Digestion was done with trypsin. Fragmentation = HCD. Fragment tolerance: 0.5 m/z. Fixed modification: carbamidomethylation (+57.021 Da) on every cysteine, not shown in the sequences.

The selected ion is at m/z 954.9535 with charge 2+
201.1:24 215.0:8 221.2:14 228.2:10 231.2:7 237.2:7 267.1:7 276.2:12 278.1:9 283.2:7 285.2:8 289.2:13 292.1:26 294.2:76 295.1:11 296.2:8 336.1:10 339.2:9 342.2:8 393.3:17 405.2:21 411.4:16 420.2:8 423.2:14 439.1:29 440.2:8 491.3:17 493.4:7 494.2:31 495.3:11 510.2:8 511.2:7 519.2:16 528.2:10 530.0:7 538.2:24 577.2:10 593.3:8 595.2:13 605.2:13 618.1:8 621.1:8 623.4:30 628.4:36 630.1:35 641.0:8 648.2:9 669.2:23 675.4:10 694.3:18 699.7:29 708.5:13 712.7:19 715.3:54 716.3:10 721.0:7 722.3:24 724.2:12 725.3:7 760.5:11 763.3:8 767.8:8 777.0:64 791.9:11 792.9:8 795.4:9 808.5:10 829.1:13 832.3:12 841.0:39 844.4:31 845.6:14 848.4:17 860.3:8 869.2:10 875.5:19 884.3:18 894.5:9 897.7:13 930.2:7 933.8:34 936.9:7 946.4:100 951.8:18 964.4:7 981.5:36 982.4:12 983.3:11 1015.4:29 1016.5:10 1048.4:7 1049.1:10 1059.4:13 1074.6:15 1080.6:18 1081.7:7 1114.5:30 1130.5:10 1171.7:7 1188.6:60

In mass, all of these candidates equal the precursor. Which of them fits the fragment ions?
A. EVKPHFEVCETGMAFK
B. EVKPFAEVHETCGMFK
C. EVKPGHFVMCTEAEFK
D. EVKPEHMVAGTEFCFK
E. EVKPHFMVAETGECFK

C: EVKPGHFVMCTEAEFK. Matched fragment ions of the b and y series: 6 for A, 5 for B, 18 for C, 7 for D and 6 for E.

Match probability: 99%
Fragment annotation:
201.1,a2
276.2,y2-18
294.2,y2
339.2,b3-18
405.2,y3-18
423.2,y3
493.4,b5-18
494.2,y4
495.3,y4 isotope
593.3,b10(2+)
623.4,y5
648.2,b6
767.8,y13-18(2+)
777.0,y13(2+)
795.4,b7
841.0,y14(2+)
884.3,y7
894.5,b8
946.4,prec-18(2+)
1015.4,y8
1016.5,y8 isotope
1114.5,y9